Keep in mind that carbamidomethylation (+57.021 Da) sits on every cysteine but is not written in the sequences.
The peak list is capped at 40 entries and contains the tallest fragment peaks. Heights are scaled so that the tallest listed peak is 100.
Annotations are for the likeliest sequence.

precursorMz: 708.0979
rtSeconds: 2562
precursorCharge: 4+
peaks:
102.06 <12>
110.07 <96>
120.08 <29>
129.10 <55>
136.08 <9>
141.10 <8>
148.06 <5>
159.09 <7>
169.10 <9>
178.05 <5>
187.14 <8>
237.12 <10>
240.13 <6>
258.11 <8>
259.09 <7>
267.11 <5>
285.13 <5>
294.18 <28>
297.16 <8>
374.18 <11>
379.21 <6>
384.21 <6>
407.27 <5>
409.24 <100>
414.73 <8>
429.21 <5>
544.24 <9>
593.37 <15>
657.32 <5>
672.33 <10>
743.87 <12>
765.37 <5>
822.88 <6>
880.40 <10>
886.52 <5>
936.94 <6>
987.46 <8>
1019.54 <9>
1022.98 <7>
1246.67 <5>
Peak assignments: y2 +FA (237.12), y3 +H (374.18), y13++ (765.37), y14++ +D (822.88), y15++ +D (880.40), y16++ +L (936.94), y17++ +T (987.46), y18++ +A (1022.98), b4 (429.21), b5 +D (544.24), b6 +K (672.33), b3-NH3 (297.16), b7-H2O++ (384.21), immonium E (102.06), immonium H (110.07), immonium F (120.08)
Best candidate: KANDDKLATLDDNGQRLLSEEEHFA (confidence 90%)
Molecular formula: C119H189N35O45 | Precursor error: +1.7 ppm | Intensity explained: 42% | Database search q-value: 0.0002 | Measured neutral mass: 2828.362 Da

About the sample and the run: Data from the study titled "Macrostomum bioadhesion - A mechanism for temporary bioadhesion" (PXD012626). The analysed material came from Macrostomum lignano. Recorded for this sample: strain: DV1; material: tail tissue; extract: deglycosylated. Digestion enzyme: Lys-N. Peptides were fragmented with HCD and the spectra were recorded on Q Exactive.